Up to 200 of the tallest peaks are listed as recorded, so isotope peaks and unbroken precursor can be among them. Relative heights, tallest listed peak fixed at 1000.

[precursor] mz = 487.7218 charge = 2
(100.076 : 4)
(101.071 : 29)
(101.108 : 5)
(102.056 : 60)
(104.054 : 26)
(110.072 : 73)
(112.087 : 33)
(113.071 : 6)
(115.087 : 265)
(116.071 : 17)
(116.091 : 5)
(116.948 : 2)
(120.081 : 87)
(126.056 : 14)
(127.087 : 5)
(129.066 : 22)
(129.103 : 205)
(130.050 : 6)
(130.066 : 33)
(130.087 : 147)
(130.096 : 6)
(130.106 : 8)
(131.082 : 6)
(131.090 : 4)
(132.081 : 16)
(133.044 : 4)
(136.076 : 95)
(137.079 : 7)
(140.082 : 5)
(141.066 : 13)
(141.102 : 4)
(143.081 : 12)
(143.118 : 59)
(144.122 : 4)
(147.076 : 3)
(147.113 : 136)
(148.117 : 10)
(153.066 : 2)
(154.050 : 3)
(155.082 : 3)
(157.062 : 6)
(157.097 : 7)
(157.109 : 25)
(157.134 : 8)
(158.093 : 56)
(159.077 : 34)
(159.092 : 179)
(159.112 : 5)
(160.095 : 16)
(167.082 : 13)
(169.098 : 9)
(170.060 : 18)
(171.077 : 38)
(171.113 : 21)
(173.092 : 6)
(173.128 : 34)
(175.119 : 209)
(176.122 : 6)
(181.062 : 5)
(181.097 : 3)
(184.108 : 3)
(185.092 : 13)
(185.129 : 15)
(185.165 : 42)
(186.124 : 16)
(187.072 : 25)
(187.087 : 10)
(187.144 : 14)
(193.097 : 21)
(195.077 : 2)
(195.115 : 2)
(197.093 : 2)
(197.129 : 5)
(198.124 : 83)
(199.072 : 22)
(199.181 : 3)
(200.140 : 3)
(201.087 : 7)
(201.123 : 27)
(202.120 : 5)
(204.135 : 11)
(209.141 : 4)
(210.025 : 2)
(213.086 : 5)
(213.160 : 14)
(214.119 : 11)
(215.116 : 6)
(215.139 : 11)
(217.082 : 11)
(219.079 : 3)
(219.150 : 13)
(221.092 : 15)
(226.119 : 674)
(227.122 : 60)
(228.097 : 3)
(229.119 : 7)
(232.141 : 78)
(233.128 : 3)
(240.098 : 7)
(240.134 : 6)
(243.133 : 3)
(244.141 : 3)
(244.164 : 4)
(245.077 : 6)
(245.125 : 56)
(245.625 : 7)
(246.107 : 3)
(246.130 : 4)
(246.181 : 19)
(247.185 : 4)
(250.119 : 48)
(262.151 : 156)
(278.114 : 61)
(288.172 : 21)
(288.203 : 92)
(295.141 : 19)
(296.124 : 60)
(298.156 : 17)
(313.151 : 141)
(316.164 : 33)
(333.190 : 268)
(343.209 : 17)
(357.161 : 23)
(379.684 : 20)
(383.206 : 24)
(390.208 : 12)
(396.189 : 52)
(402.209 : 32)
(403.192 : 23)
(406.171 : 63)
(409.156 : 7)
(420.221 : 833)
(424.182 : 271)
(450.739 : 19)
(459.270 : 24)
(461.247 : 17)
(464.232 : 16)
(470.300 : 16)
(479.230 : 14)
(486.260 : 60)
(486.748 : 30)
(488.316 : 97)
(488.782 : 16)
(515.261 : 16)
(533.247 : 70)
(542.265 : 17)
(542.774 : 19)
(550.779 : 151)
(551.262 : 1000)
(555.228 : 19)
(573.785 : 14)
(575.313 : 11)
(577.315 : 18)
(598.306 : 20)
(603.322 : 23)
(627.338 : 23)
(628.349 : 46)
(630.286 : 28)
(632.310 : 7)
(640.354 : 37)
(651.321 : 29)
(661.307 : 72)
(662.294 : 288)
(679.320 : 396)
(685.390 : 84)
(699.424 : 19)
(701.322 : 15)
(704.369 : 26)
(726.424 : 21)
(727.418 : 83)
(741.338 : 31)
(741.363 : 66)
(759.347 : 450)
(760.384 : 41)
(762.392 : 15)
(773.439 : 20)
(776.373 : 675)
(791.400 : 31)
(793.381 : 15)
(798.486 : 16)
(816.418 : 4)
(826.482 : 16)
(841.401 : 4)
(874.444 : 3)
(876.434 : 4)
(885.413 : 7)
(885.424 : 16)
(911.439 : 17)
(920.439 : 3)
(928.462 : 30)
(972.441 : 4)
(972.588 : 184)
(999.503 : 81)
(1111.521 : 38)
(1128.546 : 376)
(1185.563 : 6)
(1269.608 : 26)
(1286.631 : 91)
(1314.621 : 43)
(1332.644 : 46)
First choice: [Gln->pyro-Glu]-QSPQMSASR
Match confidence: confident, 99%
Not ruled out: none close
Modifications: cyclisation to pyroglutamate on the N-terminus
Molecular formula: C38H63N13O15S
Monoisotopic mass: 973.4287 Da
Mass error: +0.3 ppm
Backbone bonds with an ion: 7 of 8
Protein match: Metacaspase (Tb11.02.0730, Q386I9)
Location: 326-334
Taxon: Trypanosoma brucei
Neutral mass: 973.429 Da
Identified fragments: 101.071: imm. Q | 104.054: imm. M | 112.087: imm. R-NH3 | 131.082: int. SA-CO | 141.066: int. SA-H2O | 157.097: int. SP-CO | 157.109: y1-H2O | 158.093: y1-NH3 | 159.077: int. SA | 167.082: int. SP-H2O | 171.077: a2 | 175.119: y1 | 176.122: y1 isotope | 181.062: b2-H2O | 185.092: int. SP | 198.124: int. PQ-CO | 199.072: b2 | 219.079: int. MS | 226.119: int. PQ | 227.122: int. PQ isotope | 228.097: int. SAS-H2O | 244.141: y2-H2O | 245.125: y2-NH3 | 246.107: int. SAS | 246.130: y2-NH3 isotope | 262.151: y2 | 278.114: b3-H2O | 295.141: int. SPQ-H2O | 296.124: b3 | 313.151: int. SPQ | 316.164: y3-NH3 | 333.190: y3 | 357.161: int. PQM | 379.684: y7-H2O²⁺ | 396.189: a4 | 402.209: y4-H2O | 403.192: y4-NH3 | 406.171: b4-H2O | 420.221: y4 | 424.182: b4 | 533.247: y5-H2O | 551.262: y5 | 555.228: b5 | 661.307: y6-H2O | 662.294: y6-NH3 | 679.320: y6 | 759.347: y7-NH3 | 776.373: y7

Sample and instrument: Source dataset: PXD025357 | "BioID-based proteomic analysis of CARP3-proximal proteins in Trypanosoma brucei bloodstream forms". Organism(s): Trypanosoma brucei. The sample: material: cells; time: bloodstream form. The protease here was trypsin. Spectrometer: Q Exactive. Note that fragments of known charge are reported as if singly charged.